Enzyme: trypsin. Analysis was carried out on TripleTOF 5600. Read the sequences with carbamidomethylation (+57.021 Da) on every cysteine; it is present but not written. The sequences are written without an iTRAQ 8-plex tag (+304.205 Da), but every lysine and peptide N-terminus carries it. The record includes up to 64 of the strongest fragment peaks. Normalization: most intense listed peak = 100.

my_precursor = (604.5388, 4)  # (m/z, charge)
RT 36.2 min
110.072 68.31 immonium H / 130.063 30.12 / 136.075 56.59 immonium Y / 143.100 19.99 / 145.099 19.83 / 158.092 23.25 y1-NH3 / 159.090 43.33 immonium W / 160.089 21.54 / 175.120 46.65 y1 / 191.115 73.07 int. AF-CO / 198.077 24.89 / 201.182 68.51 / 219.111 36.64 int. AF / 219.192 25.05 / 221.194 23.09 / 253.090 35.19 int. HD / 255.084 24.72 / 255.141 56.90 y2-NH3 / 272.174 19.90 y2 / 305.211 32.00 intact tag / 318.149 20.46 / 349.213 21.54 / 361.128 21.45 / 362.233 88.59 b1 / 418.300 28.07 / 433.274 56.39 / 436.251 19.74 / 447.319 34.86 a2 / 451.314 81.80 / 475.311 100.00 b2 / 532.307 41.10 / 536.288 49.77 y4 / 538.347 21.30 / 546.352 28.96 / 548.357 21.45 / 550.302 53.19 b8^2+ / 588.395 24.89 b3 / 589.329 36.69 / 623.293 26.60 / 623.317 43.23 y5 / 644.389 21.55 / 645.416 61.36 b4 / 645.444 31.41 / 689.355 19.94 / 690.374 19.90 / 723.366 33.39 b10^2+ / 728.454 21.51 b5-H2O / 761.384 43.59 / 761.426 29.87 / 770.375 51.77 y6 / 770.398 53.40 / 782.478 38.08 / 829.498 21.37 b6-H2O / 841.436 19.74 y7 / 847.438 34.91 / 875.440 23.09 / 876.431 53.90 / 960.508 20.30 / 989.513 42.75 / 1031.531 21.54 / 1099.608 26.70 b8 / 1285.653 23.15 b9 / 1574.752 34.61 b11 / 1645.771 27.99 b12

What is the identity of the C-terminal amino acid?
That is arginine (R).

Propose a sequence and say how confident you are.
GLIGTTHDWCEAFSTYPR (confidence 99%)

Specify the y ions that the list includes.
y1, y2, y4, y5, y6 and y7.

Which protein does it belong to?
Methyltransferase (Ahy_A09g043400, A0A445BI49), residues 510 to 527; the same sequence is also encoded elsewhere (other genes: 1).

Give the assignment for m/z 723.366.
The m/z 723.366 peak is b10^2+, meaning the first 10 residues (GLIGTTHDWC), charge 2+.

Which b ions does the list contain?
b1, b2, b3, b4, b8, b9, b10, b11 and b12.